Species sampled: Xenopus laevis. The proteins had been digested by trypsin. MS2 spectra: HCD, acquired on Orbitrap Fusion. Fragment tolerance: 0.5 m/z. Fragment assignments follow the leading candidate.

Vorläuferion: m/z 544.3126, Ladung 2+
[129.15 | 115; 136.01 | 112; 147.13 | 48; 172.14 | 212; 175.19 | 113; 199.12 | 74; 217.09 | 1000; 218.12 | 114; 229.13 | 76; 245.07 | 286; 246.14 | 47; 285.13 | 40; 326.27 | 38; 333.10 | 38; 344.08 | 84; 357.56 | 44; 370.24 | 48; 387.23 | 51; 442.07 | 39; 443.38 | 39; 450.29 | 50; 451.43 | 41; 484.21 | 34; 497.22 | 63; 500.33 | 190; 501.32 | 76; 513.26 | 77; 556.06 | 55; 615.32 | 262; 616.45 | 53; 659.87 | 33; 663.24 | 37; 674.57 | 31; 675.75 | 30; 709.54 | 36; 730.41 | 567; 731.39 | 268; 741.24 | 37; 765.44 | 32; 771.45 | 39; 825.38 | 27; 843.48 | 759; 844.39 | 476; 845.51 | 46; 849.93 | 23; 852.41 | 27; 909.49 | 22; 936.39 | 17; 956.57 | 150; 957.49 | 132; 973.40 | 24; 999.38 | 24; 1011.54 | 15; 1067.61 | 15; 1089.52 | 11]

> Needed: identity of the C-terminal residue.
Arginine, written R.

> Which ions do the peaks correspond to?
175.19 is y1 | 387.23 is y3 | 500.33 is y4 | 615.32 is y5 | 730.41 is y6 | 843.48 is y7 | 956.57 is y8 | 245.07 is b2 | 370.24 is y3-NH3 | 825.38 is y7-H2O | 217.09 is a2 | 501.32 is y4 isotope | 616.45 is y5 isotope | 731.39 is y6 isotope | 844.39 is y7 isotope

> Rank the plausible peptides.
MLLDDIVLR - 99%

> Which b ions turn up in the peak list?
b2.

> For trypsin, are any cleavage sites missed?
Zero.

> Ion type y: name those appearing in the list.
y1, y3, y4, y5, y6, y7 and y8.